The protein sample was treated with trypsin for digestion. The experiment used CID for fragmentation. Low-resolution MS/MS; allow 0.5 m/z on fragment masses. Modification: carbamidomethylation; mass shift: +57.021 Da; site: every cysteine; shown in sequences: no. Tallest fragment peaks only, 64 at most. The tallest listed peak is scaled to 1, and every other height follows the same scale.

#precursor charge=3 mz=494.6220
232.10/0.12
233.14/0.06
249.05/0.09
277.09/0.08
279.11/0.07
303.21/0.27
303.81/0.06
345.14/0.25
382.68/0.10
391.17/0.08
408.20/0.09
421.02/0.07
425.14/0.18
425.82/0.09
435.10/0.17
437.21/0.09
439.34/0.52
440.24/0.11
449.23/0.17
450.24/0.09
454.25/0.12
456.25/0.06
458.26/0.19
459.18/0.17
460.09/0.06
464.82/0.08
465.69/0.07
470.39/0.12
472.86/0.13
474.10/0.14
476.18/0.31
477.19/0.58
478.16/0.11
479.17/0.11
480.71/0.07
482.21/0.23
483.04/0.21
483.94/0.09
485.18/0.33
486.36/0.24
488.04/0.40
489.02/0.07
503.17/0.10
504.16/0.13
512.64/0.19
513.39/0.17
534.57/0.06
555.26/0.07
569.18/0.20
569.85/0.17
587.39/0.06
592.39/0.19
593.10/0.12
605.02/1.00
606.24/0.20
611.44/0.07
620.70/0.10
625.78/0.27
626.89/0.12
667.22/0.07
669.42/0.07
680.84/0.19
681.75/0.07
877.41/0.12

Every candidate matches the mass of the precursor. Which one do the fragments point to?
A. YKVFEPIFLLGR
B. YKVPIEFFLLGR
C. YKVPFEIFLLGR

A. Ion matches (b and y): 15 for A, 12 for B and 13 for C.

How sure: very strong, 99%
What each peak is:
605.02 y5+
439.34 b7++
625.78 b10++
345.14 y3+
569.18 b9++
458.26 y4+
512.64 b8++
472.86 y8++
232.10 y2+
877.41 b7+
382.68 b6++
408.20 y7++
391.17 b3+
667.22 b5+